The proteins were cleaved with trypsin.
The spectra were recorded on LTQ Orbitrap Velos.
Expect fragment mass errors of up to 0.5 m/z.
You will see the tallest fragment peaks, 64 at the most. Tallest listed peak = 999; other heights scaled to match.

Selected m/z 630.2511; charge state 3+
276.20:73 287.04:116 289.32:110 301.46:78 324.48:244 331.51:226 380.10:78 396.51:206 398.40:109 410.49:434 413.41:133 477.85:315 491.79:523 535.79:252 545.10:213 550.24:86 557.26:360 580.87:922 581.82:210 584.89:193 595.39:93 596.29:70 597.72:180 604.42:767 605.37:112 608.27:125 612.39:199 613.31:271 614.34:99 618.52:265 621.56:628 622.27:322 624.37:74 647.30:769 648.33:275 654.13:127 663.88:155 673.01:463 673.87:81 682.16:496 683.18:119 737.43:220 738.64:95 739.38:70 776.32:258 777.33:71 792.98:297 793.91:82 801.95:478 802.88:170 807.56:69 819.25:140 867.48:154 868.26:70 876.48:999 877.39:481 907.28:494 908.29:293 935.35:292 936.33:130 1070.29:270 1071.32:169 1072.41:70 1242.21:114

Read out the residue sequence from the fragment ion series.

Neutral mass 1887.731 Da (precursor m/z 630.2511, 3+).

y series read C-terminus first; origin at water plus a proton (19.018):
y2 276.20: +257.18 = a gap (could be A + W, or E + K/Q, or R + T, in either order)
y4 550.24: +274.04 = maybe H + H
y5 647.30: +97.06 = P
y6 776.32: +129.02 = E
y7 907.28: +130.96 = M
y8 1070.29: +163.01 = Y
Whole peptide (MH+) minus the last y ion: 818.45 = an unread stretch

The b series is read from the N-terminus and starts from a proton (1.007):
b2 287.04: +286.03 = a gap (could be C(+45.99) + H, in either order)
b4 545.10: +258.06 = maybe E + E
b5 682.16: +137.06 = H
b6 819.25: +137.09 = H

Sequence with mass gaps: {286.03}{258.06}HHYMEP{274.04}{257.18}.

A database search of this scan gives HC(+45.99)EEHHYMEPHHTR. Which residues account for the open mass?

HC(+45.99) weighs 286.056, for the gap of 286.03.
EE weighs 258.085, for the gap of 258.06.
HH weighs 274.118, for the gap of 274.04.
TR weighs 257.149, for the gap of 257.18.
The peptide's calculated mass is 1887.735 Da.

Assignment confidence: 99%
Fragment matches:
276.20: y2
287.04: b2
410.49: b6++
491.79: b7++
535.79: y8++
545.10: b4
550.24: y4
557.26: b8++
595.39: y9-H2O++
604.42: y9++
621.56: b9++
624.37: prec-H2O+++
647.30: y5
648.33: y5 isotope
654.13: a5
663.88: y10-H2O++
673.01: y10++
682.16: b5
683.18: b5 isotope
737.43: y11++
776.32: y6
777.33: y6 isotope
792.98: y12-H2O++
801.95: y12++
807.56: b12++
819.25: b6
867.48: y13-H2O++
876.48: y13++
907.28: y7
908.29: y7 isotope
1070.29: y8
1071.32: y8 isotope